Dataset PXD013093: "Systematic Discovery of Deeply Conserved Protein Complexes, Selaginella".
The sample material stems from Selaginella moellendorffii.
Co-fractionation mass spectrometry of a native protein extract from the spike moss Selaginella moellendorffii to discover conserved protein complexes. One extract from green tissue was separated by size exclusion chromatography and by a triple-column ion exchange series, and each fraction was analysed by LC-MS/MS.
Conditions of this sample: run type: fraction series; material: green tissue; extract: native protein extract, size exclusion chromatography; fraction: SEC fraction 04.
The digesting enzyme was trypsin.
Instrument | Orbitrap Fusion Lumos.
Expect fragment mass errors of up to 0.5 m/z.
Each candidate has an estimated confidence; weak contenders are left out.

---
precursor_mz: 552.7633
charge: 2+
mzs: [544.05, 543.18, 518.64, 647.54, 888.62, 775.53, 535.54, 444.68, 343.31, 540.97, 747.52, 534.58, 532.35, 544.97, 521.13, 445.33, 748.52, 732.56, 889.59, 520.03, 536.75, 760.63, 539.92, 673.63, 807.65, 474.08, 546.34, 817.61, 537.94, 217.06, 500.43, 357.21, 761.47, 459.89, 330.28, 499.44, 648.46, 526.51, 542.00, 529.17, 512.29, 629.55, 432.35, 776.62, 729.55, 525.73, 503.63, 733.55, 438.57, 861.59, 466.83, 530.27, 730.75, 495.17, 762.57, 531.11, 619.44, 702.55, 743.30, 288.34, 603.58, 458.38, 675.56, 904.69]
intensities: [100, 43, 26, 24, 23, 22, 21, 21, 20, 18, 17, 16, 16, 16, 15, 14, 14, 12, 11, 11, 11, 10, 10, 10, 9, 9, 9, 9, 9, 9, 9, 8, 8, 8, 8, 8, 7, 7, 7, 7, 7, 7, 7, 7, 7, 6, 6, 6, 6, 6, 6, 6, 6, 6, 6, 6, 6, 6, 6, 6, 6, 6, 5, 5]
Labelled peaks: b2 217.06; y2 288.34; b3 330.28; b4 458.38; y4 532.35; precursor-H2O++ 544.05; y5-H2O 629.55; y5 647.54; y5 isotope 648.46; b6 702.55; y6 775.53; y6 isotope 776.62; b7 817.61; y7 888.62; y7 isotope 889.59
Likeliest peptide: SELQDEDLR
Certainty: high
Modifications: none
Precursor error: +2.3 ppm
Matched intensity: 33%
Bonds covered: 6 of 8
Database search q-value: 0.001